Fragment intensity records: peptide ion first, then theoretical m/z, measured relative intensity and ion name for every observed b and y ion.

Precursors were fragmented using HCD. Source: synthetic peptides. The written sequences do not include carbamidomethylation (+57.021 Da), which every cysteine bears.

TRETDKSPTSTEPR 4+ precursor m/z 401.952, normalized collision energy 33
136.589,4 <y_2²⁺>;
175.119,27 <y_1>;
194.103,1 <b_3²⁺>;
244.627,1 <b_4²⁺>;
251.635,1 <y_4²⁺>;
258.156,4 <b_2>;
272.172,100 <y_2>;
273.472,1 <b_7³⁺>;
302.140,1 <b_5²⁺>;
305.823,1 <b_8³⁺>;
387.199,6 <b_3>;
401.214,17 <y_3>;
409.704,22 <b_7²⁺>;
437.717,1 <y_8²⁺>;
458.230,6 <b_8²⁺>;
488.246,4 <b_4>;
502.262,15 <y_4>;
508.754,2 <b_9²⁺>;
589.294,14 <y_5>;
603.273,26 <b_5>;
690.342,1 <y_6>;
731.368,7 <b_6>;
818.400,5 <b_7>;
874.427,1 <y_8>

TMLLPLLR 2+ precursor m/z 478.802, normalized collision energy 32
175.119,20 <y_1>;
233.095,70 <b_2>;
249.674,7 <y_4²⁺>;
288.203,3 <y_2>;
346.180,20 <b_3>;
401.287,4 <y_3>;
459.264,2 <b_4>;
498.340,93 <y_4>;
611.424,42 <y_5>;
724.508,100 <y_6>

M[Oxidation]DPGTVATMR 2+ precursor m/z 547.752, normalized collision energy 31
175.119,4 <y_1>;
263.070,34 <b_2>;
306.159,2 <y_2>;
360.122,2 <b_3>;
407.207,5 <y_3>;
416.721,41 <y_8²⁺>;
417.144,1 <b_4>;
478.244,18 <y_4>;
577.313,15 <y_5>;
678.360,9 <y_6>;
735.382,19 <y_7>;
832.435,100 <y_8>;
947.461,6 <y_9>

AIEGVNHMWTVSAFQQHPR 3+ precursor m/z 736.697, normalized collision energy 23
175.119,11 <y_1>;
185.128,28 <b_2>;
272.172,49 <y_2>;
409.231,10 <y_3>;
485.746,11 <y_8²⁺>;
537.289,11 <y_4>;
570.269,10 <b_10²⁺>;
663.319,8 <b_12²⁺>;
665.348,27 <y_5>;
812.416,29 <y_6>;
812.894,11 <y_13²⁺>;
869.915,24 <y_14²⁺>;
883.453,11 <y_7>;
947.960,51 <y_16²⁺>;
968.960,39 <b_17²⁺>;
970.485,44 <y_8>;
1012.481,100 <y_17²⁺>

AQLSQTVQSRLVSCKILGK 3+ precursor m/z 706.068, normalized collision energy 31
147.113,27 <y_1>;
200.103,100 <b_2>;
204.134,11 <y_2>;
313.187,15 <b_3>;
317.218,16 <y_3>;
400.219,3 <b_4>;
430.302,8 <y_4>;
630.876,3 <y_11²⁺>;
694.906,6 <y_12²⁺>;
744.440,24 <y_13²⁺>;
794.964,31 <y_14²⁺>;
805.460,8 <y_7>;
856.452,8 <b_8>;
858.993,25 <y_15²⁺>;
900.493,7 <b_16²⁺>;
902.509,78 <y_16²⁺>;
943.484,7 <b_9>;
959.051,78 <y_17²⁺>

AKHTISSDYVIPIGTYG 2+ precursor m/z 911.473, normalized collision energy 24
239.103,10 <y_2>;
337.198,1 <b_3>;
340.150,1 <y_3>;
397.172,4 <y_4>;
510.256,1 <y_5>;
551.330,5 <b_5>;
551.780,4 <b_10²⁺>;
607.309,100 <y_6>;
608.322,20 <b_11²⁺>;
638.362,1 <b_6>;
656.848,9 <b_12²⁺>;
713.390,6 <b_13²⁺>;
720.393,11 <y_7>;
725.394,1 <b_7>;
741.901,3 <b_14²⁺>;
792.425,16 <b_15²⁺>;
819.461,1 <y_8>;
840.421,3 <b_8>;
873.957,6 <b_16²⁺>;
1003.484,4 <b_9>;
1102.553,18 <b_10>;
1215.637,99 <b_11>;
1271.615,1 <y_12>;
1312.690,1 <b_12>;
1425.774,7 <b_13>;
1482.795,3 <b_14>

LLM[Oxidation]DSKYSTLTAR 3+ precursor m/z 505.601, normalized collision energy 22
174.106,1 <y_3²⁺>;
175.119,1 <y_1>;
227.175,16 <b_2>;
230.648,1 <y_4²⁺>;
246.156,1 <y_2>;
281.171,1 <y_5²⁺>;
324.687,1 <y_6²⁺>;
347.204,10 <y_3>;
352.686,1 <b_6²⁺>;
374.211,4 <b_3>;
406.219,2 <y_7²⁺>;
434.218,2 <b_7²⁺>;
460.288,8 <y_4>;
470.267,1 <y_8²⁺>;
477.734,3 <b_8²⁺>;
489.238,3 <b_4>;
513.783,9 <y_9²⁺>;
528.258,2 <b_9²⁺>;
561.336,7 <y_5>;
571.296,17 <y_10²⁺>;
576.270,2 <b_5>;
584.800,1 <b_10²⁺>;
635.323,1 <b_11²⁺>;
644.814,100 <y_11²⁺>;
648.367,6 <y_6>;
701.356,20 <y_12²⁺>;
704.365,2 <b_6>;
811.431,4 <y_7>;
867.428,1 <b_7>;
939.526,1 <y_8>;
954.460,1 <b_8>;
1026.558,1 <y_9>;
1055.508,1 <b_9>

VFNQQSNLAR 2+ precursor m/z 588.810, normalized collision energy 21
175.119,16 <y_1>;
246.156,22 <y_2>;
247.144,48 <b_2>;
359.240,9 <y_3>;
361.187,18 <b_3>;
408.720,5 <y_7²⁺>;
465.741,100 <y_8²⁺>;
473.283,11 <y_4>;
489.246,18 <b_4>;
539.275,52 <y_9²⁺>;
560.315,55 <y_5>;
617.304,17 <b_5>;
688.374,48 <y_6>;
704.336,3 <b_6>;
816.432,30 <y_7>;
818.379,3 <b_7>;
930.475,74 <y_8>;
931.463,24 <b_8>;
1002.500,5 <b_9>;
1077.544,5 <y_9>

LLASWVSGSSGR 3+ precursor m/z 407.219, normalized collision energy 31
175.119,27 <y_1>;
227.175,17 <b_2>;
232.140,4 <y_2>;
298.213,4 <b_3>;
319.172,5 <y_3>;
385.245,4 <b_4>;
406.204,22 <y_4>;
463.226,49 <y_5>;
550.258,100 <y_6>;
571.324,4 <b_5>;
649.326,9 <y_7>

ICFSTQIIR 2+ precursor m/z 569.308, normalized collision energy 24
175.119,6 <y_1>;
274.122,54 <b_2>;
288.203,5 <y_2>;
401.287,3 <y_3>;
421.190,6 <b_3>;
432.751,1 <y_7²⁺>;
508.222,2 <b_4>;
512.766,34 <y_8²⁺>;
529.346,4 <y_4>;
609.270,1 <b_5>;
630.393,8 <y_5>;
717.425,31 <y_6>;
737.329,1 <b_6>;
850.413,2 <b_7>;
864.494,100 <y_7>;
963.497,1 <b_8>;
1024.524,15 <y_8>

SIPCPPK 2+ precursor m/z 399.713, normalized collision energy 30
147.113,5 <y_1>;
201.123,12 <b_2>;
244.166,9 <y_2>;
299.655,38 <y_5²⁺>;
341.218,100 <y_3>;
501.249,10 <y_4>;
598.302,40 <y_5>